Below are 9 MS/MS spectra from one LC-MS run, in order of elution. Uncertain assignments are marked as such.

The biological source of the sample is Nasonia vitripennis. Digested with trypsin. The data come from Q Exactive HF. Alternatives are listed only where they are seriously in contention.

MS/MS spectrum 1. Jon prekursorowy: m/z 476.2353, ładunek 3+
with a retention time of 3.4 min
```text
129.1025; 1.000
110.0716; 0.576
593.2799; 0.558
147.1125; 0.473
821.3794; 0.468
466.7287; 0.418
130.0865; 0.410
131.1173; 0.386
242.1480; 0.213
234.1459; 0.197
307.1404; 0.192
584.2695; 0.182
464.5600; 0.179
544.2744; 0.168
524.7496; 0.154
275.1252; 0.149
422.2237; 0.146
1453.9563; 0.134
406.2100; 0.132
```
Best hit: LQHHQHSHSTSK - 90%
Elemental formula: C59H91N23O19
Bonds covered: 5 of 11
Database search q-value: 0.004
Fragment assignments:
* 110.0716 = immonium H
* 129.1025 = y1-H2O
* 130.0865 = y1-NH3
* 147.1125 = y1
* 234.1459 = y2
* 242.1480 = b2
* 275.1252 = internal HH
* 422.2237 = y4
* 524.7496 = y9(2+)
* 584.2695 = y10-H2O(2+)
* 593.2799 = y10(2+)

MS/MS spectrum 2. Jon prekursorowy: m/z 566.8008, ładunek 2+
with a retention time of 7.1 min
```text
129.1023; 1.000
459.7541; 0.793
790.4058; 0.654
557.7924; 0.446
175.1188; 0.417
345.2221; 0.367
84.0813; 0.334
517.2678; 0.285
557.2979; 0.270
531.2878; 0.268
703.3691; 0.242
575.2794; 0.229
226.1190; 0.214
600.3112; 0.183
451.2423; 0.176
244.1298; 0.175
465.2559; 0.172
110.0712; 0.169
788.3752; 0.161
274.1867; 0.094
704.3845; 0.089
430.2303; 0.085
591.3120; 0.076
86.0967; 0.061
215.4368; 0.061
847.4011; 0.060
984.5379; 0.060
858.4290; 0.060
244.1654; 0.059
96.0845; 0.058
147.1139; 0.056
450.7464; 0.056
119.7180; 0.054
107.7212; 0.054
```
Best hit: VDKSKDDIGR - 99%
Elemental formula: C46H81N15O18
Bonds covered: 7 of 9
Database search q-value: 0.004
Source protein: Laminin subunit beta-2 (100123956, A0A7M7H7N2)
Species: Nasonia vitripennis
Fragment assignments:
* 84.0813 = immonium K-NH3
* 86.0967 = immonium L/I
* 175.1188 = y1
* 244.1298 = internal DK
* 345.2221 = y3
* 430.2303 = b4
* 450.7464 = y8-H2O(2+)
* 459.7541 = y8(2+)
* 517.2678 = y9(2+)
* 557.7924 = precursor-H2O(2+)
* 575.2794 = y5
* 703.3691 = y6
* 788.3752 = b7
* 790.4058 = y7

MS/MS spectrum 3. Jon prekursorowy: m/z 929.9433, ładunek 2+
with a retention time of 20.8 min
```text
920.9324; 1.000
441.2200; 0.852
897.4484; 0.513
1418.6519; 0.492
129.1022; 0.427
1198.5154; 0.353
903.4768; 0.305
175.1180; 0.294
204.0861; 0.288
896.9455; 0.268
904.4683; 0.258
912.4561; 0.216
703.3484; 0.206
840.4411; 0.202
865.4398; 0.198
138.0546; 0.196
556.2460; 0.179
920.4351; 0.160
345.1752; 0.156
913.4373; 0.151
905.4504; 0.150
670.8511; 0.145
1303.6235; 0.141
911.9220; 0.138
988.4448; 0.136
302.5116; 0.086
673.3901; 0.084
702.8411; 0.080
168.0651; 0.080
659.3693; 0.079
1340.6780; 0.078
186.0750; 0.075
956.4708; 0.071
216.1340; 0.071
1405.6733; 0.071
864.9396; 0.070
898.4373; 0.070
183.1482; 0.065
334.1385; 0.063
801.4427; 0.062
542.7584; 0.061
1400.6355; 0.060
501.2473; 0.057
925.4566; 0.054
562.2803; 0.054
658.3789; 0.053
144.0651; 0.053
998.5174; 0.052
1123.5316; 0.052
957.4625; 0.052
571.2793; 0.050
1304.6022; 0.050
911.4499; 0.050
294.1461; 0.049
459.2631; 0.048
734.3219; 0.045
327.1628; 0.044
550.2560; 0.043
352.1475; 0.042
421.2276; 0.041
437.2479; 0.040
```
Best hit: none found

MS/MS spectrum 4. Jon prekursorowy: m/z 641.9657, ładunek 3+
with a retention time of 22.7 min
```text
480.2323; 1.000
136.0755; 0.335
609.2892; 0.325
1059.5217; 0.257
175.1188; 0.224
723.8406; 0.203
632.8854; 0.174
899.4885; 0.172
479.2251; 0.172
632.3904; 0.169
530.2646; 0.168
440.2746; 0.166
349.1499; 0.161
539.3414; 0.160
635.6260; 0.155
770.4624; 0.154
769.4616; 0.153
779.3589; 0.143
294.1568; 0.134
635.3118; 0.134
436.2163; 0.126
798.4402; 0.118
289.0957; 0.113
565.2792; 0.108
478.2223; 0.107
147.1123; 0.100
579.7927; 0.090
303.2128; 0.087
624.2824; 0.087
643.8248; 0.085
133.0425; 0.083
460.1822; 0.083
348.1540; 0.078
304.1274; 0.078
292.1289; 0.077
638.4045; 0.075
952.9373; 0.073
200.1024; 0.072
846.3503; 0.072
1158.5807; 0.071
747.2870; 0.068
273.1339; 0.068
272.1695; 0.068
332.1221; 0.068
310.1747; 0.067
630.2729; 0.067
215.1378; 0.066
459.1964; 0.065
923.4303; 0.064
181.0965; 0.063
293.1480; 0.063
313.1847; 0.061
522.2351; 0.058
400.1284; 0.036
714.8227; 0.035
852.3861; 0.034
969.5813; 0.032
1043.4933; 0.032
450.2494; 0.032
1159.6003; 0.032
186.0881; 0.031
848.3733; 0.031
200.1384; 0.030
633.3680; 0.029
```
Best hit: no reliable match

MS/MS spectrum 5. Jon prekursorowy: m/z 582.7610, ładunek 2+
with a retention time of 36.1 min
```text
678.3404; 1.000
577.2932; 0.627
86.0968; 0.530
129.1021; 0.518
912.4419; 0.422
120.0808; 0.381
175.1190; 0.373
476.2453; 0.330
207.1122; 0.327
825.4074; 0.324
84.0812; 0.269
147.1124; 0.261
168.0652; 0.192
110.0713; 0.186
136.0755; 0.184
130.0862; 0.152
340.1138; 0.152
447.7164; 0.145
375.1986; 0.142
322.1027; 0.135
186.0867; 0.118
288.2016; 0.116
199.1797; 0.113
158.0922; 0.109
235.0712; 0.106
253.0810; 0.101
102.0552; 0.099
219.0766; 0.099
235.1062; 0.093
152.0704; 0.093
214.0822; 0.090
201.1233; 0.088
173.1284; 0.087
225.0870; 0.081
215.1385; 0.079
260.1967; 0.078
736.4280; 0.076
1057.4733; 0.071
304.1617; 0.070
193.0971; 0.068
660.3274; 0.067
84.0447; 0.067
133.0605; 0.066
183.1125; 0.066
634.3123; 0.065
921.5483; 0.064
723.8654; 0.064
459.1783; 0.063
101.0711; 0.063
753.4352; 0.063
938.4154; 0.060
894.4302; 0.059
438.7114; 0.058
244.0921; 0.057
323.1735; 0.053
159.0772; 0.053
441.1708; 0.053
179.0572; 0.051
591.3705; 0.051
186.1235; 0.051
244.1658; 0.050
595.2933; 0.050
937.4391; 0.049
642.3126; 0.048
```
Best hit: not identified

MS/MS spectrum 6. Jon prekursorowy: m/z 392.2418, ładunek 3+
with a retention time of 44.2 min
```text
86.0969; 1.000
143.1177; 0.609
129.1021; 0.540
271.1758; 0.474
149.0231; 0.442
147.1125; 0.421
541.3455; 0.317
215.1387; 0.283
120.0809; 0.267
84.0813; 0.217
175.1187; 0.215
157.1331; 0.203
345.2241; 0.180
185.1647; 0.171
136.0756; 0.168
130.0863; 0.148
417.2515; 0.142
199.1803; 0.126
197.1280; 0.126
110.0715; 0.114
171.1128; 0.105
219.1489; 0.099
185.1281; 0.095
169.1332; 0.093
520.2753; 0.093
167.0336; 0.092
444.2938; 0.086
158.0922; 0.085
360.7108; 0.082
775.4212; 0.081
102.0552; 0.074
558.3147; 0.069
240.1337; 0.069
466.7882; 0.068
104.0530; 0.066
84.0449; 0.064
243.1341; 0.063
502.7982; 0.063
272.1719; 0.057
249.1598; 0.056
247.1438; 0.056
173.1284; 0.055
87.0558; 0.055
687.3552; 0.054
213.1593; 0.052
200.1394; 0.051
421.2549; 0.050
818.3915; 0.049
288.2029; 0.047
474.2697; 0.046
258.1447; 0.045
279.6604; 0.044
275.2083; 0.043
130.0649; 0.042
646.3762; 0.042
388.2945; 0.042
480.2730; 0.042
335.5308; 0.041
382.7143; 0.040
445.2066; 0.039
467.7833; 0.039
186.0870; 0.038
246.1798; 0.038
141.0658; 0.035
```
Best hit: no confident match

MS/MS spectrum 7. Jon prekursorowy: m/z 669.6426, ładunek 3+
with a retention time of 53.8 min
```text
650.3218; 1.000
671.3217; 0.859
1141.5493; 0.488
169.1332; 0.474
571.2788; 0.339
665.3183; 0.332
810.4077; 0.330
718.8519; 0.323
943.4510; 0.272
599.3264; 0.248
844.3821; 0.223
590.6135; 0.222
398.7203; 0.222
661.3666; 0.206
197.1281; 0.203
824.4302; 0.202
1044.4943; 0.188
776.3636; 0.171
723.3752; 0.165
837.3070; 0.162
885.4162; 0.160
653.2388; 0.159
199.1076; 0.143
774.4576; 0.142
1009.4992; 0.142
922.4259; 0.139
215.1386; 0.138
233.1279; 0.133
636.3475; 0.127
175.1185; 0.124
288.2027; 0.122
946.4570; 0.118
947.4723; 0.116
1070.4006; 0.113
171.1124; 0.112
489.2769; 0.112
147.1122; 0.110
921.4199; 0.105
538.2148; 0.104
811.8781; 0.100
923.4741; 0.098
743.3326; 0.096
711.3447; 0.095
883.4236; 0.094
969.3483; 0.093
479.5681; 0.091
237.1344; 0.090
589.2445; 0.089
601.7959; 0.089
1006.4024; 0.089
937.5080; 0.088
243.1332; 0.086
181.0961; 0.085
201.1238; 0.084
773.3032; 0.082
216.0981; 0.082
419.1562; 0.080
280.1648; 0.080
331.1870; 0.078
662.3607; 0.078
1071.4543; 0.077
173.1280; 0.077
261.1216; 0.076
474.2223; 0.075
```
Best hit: unknown

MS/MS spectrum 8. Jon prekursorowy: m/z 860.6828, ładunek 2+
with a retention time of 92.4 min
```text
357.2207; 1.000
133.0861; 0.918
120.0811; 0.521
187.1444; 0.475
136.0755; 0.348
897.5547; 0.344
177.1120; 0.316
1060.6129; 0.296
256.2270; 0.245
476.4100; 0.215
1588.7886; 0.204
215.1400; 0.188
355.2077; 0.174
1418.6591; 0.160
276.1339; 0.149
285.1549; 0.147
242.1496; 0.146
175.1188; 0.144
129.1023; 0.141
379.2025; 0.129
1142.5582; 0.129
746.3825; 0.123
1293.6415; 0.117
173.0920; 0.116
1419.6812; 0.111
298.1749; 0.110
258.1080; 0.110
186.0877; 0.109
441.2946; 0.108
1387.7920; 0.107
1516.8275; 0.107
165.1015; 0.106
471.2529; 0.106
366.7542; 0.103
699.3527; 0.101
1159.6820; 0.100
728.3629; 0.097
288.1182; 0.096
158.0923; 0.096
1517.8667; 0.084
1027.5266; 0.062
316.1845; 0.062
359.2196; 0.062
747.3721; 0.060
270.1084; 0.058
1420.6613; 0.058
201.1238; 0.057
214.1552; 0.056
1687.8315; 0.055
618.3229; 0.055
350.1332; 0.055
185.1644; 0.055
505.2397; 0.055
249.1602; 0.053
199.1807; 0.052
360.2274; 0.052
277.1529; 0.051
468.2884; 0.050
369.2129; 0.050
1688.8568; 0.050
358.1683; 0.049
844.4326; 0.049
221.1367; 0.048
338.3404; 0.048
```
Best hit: unidentified

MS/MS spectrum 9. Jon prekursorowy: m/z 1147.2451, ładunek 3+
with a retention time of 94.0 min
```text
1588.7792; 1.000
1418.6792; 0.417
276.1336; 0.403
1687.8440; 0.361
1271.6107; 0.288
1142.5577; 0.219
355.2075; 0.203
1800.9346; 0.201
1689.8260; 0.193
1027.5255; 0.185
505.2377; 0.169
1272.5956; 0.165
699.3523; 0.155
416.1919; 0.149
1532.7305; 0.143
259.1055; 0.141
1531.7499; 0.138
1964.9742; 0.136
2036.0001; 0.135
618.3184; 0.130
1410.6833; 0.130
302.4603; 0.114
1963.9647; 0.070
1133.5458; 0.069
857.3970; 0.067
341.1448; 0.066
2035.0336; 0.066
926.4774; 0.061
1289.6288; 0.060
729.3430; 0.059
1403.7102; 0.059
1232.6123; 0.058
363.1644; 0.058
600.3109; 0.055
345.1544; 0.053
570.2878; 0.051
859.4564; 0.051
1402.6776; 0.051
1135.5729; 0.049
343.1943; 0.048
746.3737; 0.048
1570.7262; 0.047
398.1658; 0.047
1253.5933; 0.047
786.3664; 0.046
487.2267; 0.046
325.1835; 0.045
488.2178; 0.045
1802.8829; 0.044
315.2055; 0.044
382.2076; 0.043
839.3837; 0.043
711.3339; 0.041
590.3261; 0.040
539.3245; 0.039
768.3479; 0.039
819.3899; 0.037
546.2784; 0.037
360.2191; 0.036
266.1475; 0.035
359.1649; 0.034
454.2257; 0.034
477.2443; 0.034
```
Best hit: unknown
Several fragments fit a peptide of similar m/z: FQSAAIGALQEASEAYLVGLFEDTNLC(cam)AIHAK, charge 3, m/z 1146.58; its peaks: b2 276.1336, y3 355.2075, b3 363.1644, b5 505.2377, y10 1142.5577, y11 1271.6107, y12 1418.6792, y13 1531.7499, y14 1588.7792, y15 1687.8440, y16 1800.9346, y18 2035.0336